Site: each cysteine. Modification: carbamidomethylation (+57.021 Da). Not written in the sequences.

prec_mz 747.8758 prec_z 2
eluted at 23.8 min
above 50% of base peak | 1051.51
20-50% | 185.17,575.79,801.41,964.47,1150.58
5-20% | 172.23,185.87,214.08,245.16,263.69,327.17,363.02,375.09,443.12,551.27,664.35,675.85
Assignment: GSSLVSYHLSSTEK (99%)
Modified residues: none
Molecular formula: C64H103N17O24
Mass error: +0.6 ppm
Share of listed intensity explained: 63%
Bonds covered: 5 of 13
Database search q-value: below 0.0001
Protein's organism: Ferrimicrobium acidiphilum
Neutral mass: 1493.737 Da
Order taken from the database: G1-S2, S3-L4, S6-Y7, H8-L9, S10-K14
Peak annotations: 551.27 y5+, 801.41 y7+, 1051.51 y9+, 1150.58 y10+, 575.79 y10++, 675.85 y12++, 214.08 b3-H2O+, 327.17 b4-H2O+

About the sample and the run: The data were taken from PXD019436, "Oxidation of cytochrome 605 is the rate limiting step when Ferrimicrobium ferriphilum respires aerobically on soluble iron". This sample is of Ferrimicrobium acidiphilum DSM 19497 origin. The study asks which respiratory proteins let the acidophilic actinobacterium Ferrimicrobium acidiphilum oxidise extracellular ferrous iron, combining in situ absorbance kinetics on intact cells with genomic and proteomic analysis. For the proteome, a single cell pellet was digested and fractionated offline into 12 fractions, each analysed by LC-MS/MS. The sample: strain: DSM 19497; material: cells. Enzymatic digestion was performed using trypsin. Note that the data were acquired on Orbitrap Fusion with HCD fragmentation.